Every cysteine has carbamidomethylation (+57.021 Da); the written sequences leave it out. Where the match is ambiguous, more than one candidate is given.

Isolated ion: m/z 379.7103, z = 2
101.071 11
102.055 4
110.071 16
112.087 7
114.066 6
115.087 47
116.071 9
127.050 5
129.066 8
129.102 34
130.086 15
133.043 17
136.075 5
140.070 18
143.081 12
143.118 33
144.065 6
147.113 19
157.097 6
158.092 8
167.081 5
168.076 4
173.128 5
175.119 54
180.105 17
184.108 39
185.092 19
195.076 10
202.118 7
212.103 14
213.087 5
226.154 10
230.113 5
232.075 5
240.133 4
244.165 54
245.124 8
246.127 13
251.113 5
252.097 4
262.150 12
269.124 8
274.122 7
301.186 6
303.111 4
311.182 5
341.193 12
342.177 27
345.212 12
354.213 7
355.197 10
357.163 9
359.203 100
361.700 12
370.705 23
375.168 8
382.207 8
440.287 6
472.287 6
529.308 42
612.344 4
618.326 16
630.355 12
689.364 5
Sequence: QTGIPSR
P(correct): 0.99
Formula: C31H55N11O11 | Calculated mass: 757.4083 Da | Error: -2.9 ppm | Explained intensity: 41% | Backbone bonds with an ion: 6 of 6 | Peptide ends: one end was not made by the enzyme
Peaks accounted for: {"101.071": "a1", "112.087": "imm R-NH3", "158.092": "y1-NH3", "175.119": "y1", "202.118": "a2", "212.103": "b2-H2O", "213.087": "b2-NH3", "230.113": "b2", "245.124": "y2-NH3", "262.150": "y2", "269.124": "b3-H2O", "341.193": "y3-H2O", "342.177": "y3-NH3", "355.197": "GIPS internal", "359.203": "y3", "370.705": "precursor-H2O(2+)", "382.207": "b4-H2O", "472.287": "y4", "529.308": "y5", "612.344": "y6-H2O", "630.355": "y6"}

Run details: Material from Rattus norvegicus was analysed. Recorded for this sample: method: nanoLC-MS/MS, data-dependent acquisition, label-free. The digestion used trypsin.